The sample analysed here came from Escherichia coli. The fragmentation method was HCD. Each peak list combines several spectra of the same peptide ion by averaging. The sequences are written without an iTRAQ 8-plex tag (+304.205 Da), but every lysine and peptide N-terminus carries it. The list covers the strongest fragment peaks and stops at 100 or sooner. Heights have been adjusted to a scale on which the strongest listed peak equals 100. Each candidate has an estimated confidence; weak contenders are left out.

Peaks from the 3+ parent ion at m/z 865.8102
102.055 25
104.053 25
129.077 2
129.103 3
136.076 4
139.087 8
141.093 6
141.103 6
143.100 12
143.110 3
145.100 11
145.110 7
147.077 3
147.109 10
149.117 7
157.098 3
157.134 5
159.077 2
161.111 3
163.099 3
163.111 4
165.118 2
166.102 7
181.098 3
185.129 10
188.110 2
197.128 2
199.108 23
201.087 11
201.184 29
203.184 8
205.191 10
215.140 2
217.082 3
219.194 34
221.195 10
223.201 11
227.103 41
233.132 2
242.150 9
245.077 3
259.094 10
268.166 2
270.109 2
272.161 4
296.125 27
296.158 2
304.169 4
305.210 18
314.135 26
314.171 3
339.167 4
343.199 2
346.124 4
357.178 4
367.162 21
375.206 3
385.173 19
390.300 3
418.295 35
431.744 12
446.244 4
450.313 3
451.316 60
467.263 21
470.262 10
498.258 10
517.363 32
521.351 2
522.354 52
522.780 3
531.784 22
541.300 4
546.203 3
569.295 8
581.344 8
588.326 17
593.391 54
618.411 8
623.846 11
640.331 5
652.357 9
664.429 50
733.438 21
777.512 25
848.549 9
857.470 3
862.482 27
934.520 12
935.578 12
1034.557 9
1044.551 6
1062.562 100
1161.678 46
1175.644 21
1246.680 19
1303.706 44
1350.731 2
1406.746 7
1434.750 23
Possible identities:
1. LVTDEAELAGMPESALAAAK - 0.99
PTMs: only the fixed ones
Theoretical neutral mass: 2594.4087 Da
Explained intensity: 70%
Bonds covered: 17 of 19
Protein match: Oligopeptidase A (prlC, P27298)
Protein's organism: Escherichia coli
Peak identities:
* 102.055 = imm(E)
* 104.053 = imm(M)
* 157.134 = internal LA-CO
* 159.077 = internal SA
* 185.129 = internal LA
* 199.108 = internal PE-CO
* 201.087 = internal EA
* 217.082 = internal TD
* 227.103 = internal PE
* 242.150 = internal LAG
* 245.077 = internal DE
* 272.161 = internal SAL
* 296.125 = internal PES-H2O
* 296.158 = internal AEL-H2O
* 305.210 = cleaved tag
* 314.135 = internal PES
* 314.171 = internal AEL
* 343.199 = internal SALA
* 346.124 = internal TDE
* 385.173 = internal PESA
* 390.300 = a1
* 418.295 = b1
* 451.316 = y1
* 498.258 = internal PESAL
* 517.363 = b2
* 522.354 = y2
* 569.295 = internal PESALA
* 581.344 = y9^2
* 593.391 = y3
* 618.411 = b3
* 664.429 = y4
* 733.438 = b4
* 777.512 = y5
* 848.549 = y6
* 862.482 = b5
* 935.578 = y7
* 1034.557 = a7
* 1044.551 = b7-H2O
* 1062.562 = b7
* 1161.678 = y9
* 1175.644 = b8
* 1246.680 = b9
* 1303.706 = b10
* 1406.746 = a11
* 1434.750 = b11